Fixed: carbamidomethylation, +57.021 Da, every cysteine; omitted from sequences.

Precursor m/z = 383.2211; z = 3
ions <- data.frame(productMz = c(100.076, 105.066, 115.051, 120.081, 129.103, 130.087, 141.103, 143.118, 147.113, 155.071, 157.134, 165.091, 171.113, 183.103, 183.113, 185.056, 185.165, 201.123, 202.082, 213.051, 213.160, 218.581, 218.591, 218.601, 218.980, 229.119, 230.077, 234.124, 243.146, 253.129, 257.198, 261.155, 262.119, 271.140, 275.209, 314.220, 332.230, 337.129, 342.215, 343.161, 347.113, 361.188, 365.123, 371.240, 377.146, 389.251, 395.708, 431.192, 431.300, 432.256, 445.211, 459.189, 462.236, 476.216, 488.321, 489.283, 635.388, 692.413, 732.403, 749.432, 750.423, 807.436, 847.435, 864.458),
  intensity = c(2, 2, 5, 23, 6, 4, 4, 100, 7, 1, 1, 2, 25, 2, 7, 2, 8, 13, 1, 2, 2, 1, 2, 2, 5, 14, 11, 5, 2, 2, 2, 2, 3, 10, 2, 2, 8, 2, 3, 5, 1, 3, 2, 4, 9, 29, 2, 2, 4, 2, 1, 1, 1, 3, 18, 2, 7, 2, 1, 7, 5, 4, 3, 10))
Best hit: AVIDNFVK[GG]K [very high]
Mods: a diglycine remnant of ubiquitin on K8 | Elemental formula: C52H86N14O15 | Calculated monoisotopic mass: 1146.6397 Da | Intensity explained: 77% | Backbone bonds with an ion: 7 of 8 | Source protein: Probable ATP-dependent RNA helicase DDX43 (DDX43, Q9NXZ2) | Taxon: Homo sapiens | Precursor neutral mass: 1146.641 Da | Residues the ladder does not order: A1-V2
Peak annotations: 120.081 -> imm. F, 129.103 -> y1-H2O, 130.087 -> y1-NH3, 143.118 -> a2, 147.113 -> y1, 171.113 -> b2, 185.165 -> internal-VI-CO, 201.123 -> internal-ID-CO, 202.082 -> internal-DN-CO, 213.160 -> internal-VI, 229.119 -> internal-ID, 230.077 -> internal-DN, 234.124 -> internal-NF-CO, 262.119 -> internal-NF, 314.220 -> internal-VK[GG]-CO, 342.215 -> internal-VK[GG], 343.161 -> internal-IDN, 361.188 -> internal-NFV, 371.240 -> y2-H2O, 377.146 -> internal-DNF, 389.251 -> y2, 476.216 -> internal-DNFV, 488.321 -> y3, 489.283 -> internal-FVK[GG], 635.388 -> y4, 732.403 -> y5-NH3, 749.432 -> y5, 847.435 -> y6-NH3, 864.458 -> y6

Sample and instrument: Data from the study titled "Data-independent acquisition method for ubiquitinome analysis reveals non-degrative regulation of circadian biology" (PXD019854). The material is from Homo sapiens. Conditions of this sample: strain: U2OS; material: cells; treatment: MG132 (proteasome inhibitor); dose: 10 µM; time: 4 h; medium: DMEM with 10% fetal bovine serum; extract: diGly (K-ε-GG) antibody enrichment; fraction: pool P1. The proteins underwent trypsin digestion. Instrument: Q Exactive; fragmentation: HCD.